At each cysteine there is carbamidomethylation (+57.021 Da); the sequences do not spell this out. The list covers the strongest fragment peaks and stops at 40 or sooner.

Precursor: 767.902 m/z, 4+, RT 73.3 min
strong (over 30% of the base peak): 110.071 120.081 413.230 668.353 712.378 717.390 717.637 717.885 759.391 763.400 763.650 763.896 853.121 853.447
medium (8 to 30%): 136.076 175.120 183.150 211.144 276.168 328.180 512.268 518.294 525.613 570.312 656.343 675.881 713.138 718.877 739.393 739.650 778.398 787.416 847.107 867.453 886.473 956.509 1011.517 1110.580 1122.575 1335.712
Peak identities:
y1+ 175.120
y2+ 276.168
y4+ 518.294
y5++ 328.180
y6+ 712.378
y7++ 413.230
y9+ 1011.517
y13+ 1335.712
y13++ 668.353
y14++ 718.877
y15++ 787.416
y21++ 1110.580
y22+++ 778.398
y24+++ 853.121
y27++++ 717.390
b5+ 512.268
b12++ 656.343
b16++ 867.453
b22++ 1122.575
b14-H2O++ 739.393
p-H2O++++ 763.400
p-NH3++++ 763.650
int. PL-CO 183.150
int. PL 211.144
Imm-H 110.071
Imm-F 120.081
y27++++ isotope 717.637
y27++++ 2nd isotope 717.885
p-NH3++++ isotope 763.896
y24+++ isotope 853.447
Sequences that fit:
1) N(deam)SPLVSHLSLFDIAHTPGVAADLGHIETR	0.85
PTMs: deamidation on N1
Elemental formula: C136H214N38O43
Intensity explained: 83%
Backbone bonds with an ion: 15 of 28
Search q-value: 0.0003
Source protein: Malate dehydrogenase (F2P81_001675, A0A2U9AZG3)
Position in protein: 45-73
Protein's organism: Scophthalmus maximus

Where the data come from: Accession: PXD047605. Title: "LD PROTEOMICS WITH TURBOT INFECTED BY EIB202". The biological material was derived from Scophthalmus maximus. The sample: material: liver lipid droplets; time: 48 hours post-injection; treatment: PBS injection (control). Digestion of the proteins employed trypsin. Instrument and fragmentation method: Q Exactive HF, HCD.